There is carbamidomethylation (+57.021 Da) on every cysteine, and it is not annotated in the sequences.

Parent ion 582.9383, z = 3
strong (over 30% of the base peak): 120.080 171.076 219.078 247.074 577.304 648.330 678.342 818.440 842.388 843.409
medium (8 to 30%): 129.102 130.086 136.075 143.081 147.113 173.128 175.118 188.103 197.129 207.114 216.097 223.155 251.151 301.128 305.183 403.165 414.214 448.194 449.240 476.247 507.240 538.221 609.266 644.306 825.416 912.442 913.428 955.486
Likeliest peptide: NTEFYHIPTHSDASK
ID confidence: 99%
Modified residues: none | Calculated mass: 1745.8009 Da | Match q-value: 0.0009 | From protein: PDZ and LIM domain protein 5 (Pdlim5, Q62920) | Residues: 247-261 | Species: Rattus norvegicus | Measured neutral mass: 1745.793 Da
Peak annotations: 120.080 [immonium F]; 129.102 [y1-H2O+]; 130.086 [y1-NH3+]; 136.075 [immonium Y]; 147.113 [y1+]; 188.103 [a2+]; 216.097 [b2+]; 305.183 [y3+]; 414.214 [int YHI]; 507.240 [y5+]; 609.266 [int PTHSDA]; 644.306 [y6+]; 842.388 [y8+]; 955.486 [y9+]

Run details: The sample was obtained from Rattus norvegicus. The study asks how sympathetic neurons affect cardiomyocyte network dynamics and conduction, using neonatal rat cardiomyocyte monocultures and sympathetic stellate neuron–cardiomyocyte co-cultures. Label-free proteomics compared co-cultures with myocyte monocultures. Only the co-culture runs are in this set. Enzyme: trypsin. What were the spectra measured on? Q Exactive.